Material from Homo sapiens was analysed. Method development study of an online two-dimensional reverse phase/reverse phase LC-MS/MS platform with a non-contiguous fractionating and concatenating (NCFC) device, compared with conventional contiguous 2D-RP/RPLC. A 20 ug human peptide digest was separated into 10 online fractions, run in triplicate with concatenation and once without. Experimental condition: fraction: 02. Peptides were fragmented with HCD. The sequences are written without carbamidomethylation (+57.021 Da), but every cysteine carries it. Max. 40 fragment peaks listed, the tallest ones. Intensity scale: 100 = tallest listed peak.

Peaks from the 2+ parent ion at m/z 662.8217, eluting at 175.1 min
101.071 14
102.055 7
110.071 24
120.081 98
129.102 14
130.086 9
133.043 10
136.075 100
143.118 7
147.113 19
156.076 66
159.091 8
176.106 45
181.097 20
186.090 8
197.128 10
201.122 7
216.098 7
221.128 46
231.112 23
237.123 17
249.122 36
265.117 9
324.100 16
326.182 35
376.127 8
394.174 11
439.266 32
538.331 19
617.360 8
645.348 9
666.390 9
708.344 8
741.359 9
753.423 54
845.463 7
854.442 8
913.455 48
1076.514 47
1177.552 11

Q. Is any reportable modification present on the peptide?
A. No reportable modification.

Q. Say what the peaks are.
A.
* 101.07 = imm(Q)
* 110.07 = imm(H)
* 120.08 = imm(F)
* 133.04 = imm(C(cam))
* 136.08 = imm(Y)
* 156.08 = y1+
* 216.10 = int(SQ)
* 221.13 = a2+
* 231.11 = b2-H2O+
* 237.12 = int(TY-CO)
* 249.12 = b2+
* 265.12 = int(TY)
* 324.10 = int(YC)
* 326.18 = y3+
* 376.13 = int(CSQ)
* 394.17 = b3-H2O+
* 439.27 = y4+
* 538.33 = y5+
* 666.39 = y6+
* 753.42 = y7+
* 913.46 = y8+
* 1076.51 = y9+
* 1177.55 = y10+

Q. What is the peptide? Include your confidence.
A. FTYCSQVLGLH [confident]

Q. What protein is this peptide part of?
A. E3 ubiquitin/ISG15 ligase TRIM25 (TRIM25, Q14258), residues 495 to 505.